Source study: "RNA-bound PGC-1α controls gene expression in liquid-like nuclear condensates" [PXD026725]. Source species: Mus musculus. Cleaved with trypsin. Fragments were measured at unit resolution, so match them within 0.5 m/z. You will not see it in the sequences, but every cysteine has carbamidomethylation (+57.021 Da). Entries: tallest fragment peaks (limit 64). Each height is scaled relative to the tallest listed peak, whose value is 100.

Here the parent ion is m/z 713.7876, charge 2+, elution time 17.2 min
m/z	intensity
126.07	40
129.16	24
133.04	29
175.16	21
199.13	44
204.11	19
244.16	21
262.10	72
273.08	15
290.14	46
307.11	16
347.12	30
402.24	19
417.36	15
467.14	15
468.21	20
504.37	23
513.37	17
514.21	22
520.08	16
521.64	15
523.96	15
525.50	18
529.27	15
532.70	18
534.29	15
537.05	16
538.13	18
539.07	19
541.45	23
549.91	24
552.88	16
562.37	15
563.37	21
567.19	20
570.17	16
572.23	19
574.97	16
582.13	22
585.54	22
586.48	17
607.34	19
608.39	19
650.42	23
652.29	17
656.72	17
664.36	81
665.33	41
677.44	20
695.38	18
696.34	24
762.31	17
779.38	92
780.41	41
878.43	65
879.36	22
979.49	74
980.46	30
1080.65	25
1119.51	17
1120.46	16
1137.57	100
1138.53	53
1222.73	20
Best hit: CEGTTVDCSNQR
P(correct): 99%
Mods: only the fixed ones; Monoisotopic mass: 1425.5613 Da; Precursor error: -0.4 ppm; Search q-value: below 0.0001; From protein: Slit homolog 2 protein (Slit2, Q9R1B9); Position in protein: 504-515; Protein's organism: Mus musculus; Measured neutral mass: 1425.561 Da
Explained peaks: 175.16 y1, 417.36 y3, 504.37 y4, 664.36 y5, 779.38 y6, 878.43 y7, 979.49 y8, 1080.65 y9, 1137.57 y10, 290.14 b2, 347.12 b3, 762.31 y6-NH3, 1119.51 y10-H2O, 133.04 a1, 262.10 a2, 665.33 y5 M+1, 780.41 y6 M+1, 879.36 y7 M+1, 980.46 y8 M+1, 1138.53 y10 M+1